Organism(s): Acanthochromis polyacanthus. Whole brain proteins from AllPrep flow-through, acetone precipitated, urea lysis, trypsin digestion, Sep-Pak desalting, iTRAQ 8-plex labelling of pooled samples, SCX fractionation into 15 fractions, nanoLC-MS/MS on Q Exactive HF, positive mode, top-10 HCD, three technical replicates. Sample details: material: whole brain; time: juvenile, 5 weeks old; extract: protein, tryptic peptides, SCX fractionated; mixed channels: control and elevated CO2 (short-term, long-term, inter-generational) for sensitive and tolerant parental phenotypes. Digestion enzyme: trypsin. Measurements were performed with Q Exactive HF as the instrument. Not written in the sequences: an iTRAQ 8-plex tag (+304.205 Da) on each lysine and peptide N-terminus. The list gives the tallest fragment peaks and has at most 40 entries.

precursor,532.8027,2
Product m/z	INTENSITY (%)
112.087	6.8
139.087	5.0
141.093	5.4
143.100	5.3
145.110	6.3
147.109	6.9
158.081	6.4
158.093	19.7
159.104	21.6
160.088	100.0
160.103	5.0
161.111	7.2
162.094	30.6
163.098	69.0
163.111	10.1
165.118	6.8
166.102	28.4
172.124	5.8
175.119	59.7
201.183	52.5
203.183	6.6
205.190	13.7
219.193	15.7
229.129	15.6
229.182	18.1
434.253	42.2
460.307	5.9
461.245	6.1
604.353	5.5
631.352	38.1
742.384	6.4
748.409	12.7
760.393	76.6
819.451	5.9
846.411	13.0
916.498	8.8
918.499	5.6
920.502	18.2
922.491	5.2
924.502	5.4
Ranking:
  EVASGAAR (very likely)
Modifications: only the fixed ones | Formula: C37[13C]7H77N14[15N]O15 | Monoisotopic mass: 1063.5929 Da | Precursor error: -1.9 ppm | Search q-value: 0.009
Identified fragments:
- 112.087: imm(R-NH3)
- 158.093: y(1)-NH3
- 175.119: y(1)
- 229.129: y(2)-NH3
- 434.253: b(1)
- 461.245: y(5)
- 604.353: b(3)
- 631.352: y(7)
- 748.409: b(5)
- 819.451: b(6)